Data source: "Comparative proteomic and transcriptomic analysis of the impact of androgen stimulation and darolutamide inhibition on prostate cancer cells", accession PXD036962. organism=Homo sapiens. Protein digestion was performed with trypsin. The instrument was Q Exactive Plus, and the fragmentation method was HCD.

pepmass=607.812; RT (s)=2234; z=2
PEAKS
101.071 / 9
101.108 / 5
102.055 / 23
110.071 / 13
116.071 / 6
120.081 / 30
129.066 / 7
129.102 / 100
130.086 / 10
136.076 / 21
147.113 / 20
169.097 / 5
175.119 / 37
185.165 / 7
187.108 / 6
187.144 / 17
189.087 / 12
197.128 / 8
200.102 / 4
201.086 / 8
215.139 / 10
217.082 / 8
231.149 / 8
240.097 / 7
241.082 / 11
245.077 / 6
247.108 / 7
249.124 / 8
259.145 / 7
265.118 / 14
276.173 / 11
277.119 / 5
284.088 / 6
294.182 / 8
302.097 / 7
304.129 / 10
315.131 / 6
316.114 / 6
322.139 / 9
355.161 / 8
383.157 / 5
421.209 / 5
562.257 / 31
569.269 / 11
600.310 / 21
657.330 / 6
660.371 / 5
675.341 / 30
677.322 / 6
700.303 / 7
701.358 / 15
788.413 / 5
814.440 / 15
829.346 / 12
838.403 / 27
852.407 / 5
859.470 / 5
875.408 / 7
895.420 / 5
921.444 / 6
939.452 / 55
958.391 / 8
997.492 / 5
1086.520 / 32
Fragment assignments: y1 +R = 175.119; y5 = 562.257; y6 +L = 675.341; y7 +Y = 838.403; y8 +T = 939.452; y9 +F = 1086.520; b2 +KF = 276.173; y6-H2O = 657.330; y8-H2O = 921.444; b2-NH3 = 259.145; a1 = 101.108; int(YLGS) = 421.209; immonium Q = 101.071; immonium F = 120.081; immonium Y = 136.076
What it could be:
1. KFTYLGSQDR - confident
Molecular formula: C54H83N15O17; Calculated mass: 1213.6091 Da; Bond coverage: 6 of 9; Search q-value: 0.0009; From protein: Zinc finger CCCH-type antiviral protein 1 (ZC3HAV1, Q7Z2W4); Residues: 296-305; Order not fixed by the main ion series: G6-D9
Likely co-fragmented peptide: EGDVLTPEQAR (2+), giving b3 = 302.097; y5 = 600.310; y6 = 701.358; y7 = 814.440